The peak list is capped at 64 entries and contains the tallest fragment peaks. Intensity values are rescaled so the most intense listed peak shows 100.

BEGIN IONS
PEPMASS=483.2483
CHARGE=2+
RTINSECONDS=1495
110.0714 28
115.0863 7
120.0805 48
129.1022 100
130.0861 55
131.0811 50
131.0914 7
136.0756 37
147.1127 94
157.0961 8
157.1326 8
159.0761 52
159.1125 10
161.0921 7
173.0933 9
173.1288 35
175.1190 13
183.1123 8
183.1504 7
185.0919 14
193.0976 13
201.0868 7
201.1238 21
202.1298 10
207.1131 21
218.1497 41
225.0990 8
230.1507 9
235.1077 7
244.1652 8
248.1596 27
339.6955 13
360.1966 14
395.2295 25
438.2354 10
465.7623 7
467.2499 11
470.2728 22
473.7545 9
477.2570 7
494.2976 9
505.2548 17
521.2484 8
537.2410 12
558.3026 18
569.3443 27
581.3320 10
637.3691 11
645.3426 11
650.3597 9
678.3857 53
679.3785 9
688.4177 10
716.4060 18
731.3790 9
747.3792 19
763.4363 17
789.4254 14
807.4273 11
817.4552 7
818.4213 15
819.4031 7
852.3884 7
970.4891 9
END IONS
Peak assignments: 129.1022: y1-H2O, 147.1127: y1, 130.0861: y1-NH3, 678.3857: y6, 159.0761: b2, 131.0811: a2, 120.0805: F immonium, 248.1596: y2, 395.2295: y3, 789.4254: y7-H2O, 339.6955: y6++, 807.4273: y7, 581.3320: y5, 230.1507: y2-H2O, 494.2976: y4, 819.4031: b8, 131.0914: y1-NH3 M+1
Candidates, best first:
  SAEPSVFTK (firm)
Molecular formula: C43H68N10O15
Mass error: -4.7 ppm
Intensity explained: 48%
Bond coverage: 7 of 8
Observed mass: 964.482 Da

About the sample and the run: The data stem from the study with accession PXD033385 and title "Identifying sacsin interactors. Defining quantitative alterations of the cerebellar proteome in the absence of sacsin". Species listed for the study: Homo sapiens and Mus musculus. Sample conditions: strain: C57BL/6; material: cerebellum; genotype: Sacs knockout; extract: whole tissue lysate (8 M urea); method: Orbitrap Exploris 480. Digestion enzyme: trypsin. The experiment used HCD for fragmentation.